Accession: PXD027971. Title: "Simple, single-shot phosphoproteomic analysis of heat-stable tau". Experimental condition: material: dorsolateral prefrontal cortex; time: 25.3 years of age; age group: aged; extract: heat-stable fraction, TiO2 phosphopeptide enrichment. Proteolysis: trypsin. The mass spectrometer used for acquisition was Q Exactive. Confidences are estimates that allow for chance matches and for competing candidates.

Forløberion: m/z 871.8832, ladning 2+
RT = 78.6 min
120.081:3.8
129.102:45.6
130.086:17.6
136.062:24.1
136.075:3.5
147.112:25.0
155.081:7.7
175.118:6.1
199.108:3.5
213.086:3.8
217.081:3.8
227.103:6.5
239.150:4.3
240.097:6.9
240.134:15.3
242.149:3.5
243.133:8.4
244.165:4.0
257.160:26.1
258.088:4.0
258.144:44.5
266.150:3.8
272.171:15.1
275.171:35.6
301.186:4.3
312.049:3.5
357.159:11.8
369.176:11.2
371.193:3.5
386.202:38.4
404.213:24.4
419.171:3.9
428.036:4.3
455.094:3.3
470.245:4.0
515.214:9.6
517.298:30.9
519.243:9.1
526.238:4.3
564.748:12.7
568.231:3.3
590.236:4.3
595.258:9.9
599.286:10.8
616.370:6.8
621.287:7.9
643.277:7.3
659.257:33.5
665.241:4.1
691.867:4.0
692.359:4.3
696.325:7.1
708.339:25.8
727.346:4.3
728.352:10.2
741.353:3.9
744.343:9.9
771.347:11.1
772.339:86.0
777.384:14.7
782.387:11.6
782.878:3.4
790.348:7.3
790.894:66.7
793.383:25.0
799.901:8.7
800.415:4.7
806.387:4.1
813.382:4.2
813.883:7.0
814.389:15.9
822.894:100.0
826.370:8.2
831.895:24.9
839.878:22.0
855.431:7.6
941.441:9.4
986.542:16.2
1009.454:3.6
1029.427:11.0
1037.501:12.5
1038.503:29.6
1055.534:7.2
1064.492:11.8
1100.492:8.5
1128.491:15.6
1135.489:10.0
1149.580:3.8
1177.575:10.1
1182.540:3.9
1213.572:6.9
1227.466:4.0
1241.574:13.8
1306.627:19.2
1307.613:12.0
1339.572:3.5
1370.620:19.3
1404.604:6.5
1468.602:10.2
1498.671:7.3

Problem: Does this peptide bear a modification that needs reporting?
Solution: Yes. Reportable: oxidation on M1, phosphorylation on S6 and carbamidomethylation on C9.

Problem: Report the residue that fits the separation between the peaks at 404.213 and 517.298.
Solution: With a residue mass of 113.084, leucine or isoleucine (L/I) matches the gap of 113.085.

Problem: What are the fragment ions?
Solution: 147.11 (y1) | 275.17 (y2) | 404.21 (y3) | 517.30 (y4) | 616.37 (y5) | 986.54 (y8) | 419.17 (b3) | 590.24 (b5) | 1339.57 (b11) | 1468.60 (b12) | 129.10 (y1-H2O) | 130.09 (y1-NH3) | 257.16 (y2-H2O) | 258.14 (y2-NH3) | 386.20 (y3-H2O) | 855.43 (y7-H2O) | 1055.53 (y9-H3PO4) | 691.87 (y12-H3PO4++) | 526.24 (b5-CH4SO) | 659.26 (b6-H3PO4) | 772.34 (b7-H3PO4) | 1029.43 (b9-H3PO4) | 515.21 (b9-H3PO4++) | 1128.49 (b10-H3PO4) | 564.75 (b10-H3PO4++) | 1241.57 (b11-H3PO4) | 621.29 (b11-H3PO4++) | 1370.62 (b12-H3PO4) | 1404.60 (b12-CH4SO) | 1498.67 (b13-H3PO4) | 822.89 (precursor-H3PO4++) | 243.13 (internal LE) | 357.16 (internal PC(+57.02)V) | 371.19 (internal LEQ) | 470.25 (internal LPC(+57.02)V) | 599.29 (internal PC(+57.02)VLE) | 727.35 (internal PC(+57.02)VLEQ)

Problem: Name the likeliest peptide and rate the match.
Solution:
1. M(+15.99)DRGNS(+79.97)LPC(+57.02)VLEQK - high